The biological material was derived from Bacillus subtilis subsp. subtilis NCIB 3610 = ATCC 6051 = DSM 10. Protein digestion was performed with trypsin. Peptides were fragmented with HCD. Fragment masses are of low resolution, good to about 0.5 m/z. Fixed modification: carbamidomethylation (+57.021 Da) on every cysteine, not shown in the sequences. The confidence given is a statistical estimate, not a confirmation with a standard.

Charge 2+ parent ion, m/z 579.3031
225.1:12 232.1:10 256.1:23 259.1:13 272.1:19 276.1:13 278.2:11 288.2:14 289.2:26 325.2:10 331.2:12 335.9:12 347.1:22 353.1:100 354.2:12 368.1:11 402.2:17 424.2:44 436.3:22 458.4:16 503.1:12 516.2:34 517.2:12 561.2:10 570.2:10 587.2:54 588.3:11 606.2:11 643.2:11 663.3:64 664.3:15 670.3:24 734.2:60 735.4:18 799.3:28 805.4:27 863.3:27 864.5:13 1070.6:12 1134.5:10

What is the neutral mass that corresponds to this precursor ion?
1156.592 Da [(m/z − 1.00728) × 2].

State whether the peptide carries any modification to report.
Yes, it carries cyclisation to pyroglutamate on the N-terminus.

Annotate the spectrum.
mz,ion
278.2,y2 +MK
436.3,y4 +SA
606.2,y6 +GI
663.3,y7 +G
734.2,y8 +A
368.1,y8 2+
805.4,y9 +A
225.1,b2 +(pyro)-QL
353.1,b3 +Q
424.2,b4 +A
331.2,y3-H2O
863.3,b10-NH3
325.2,a3
570.2,p-H2O 2+
354.2,b3 M+1
664.3,y7 M+1
735.4,y8 M+1
864.5,b10-NH3 M+1

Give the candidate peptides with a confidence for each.
(pyro)-QLQAAGGISAMK
Est. probability: 0.99

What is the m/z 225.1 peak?
The peak at m/z 225.1 comes from b2, that is, the first 2 residues (QL), charge 1+.

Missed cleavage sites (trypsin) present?
None.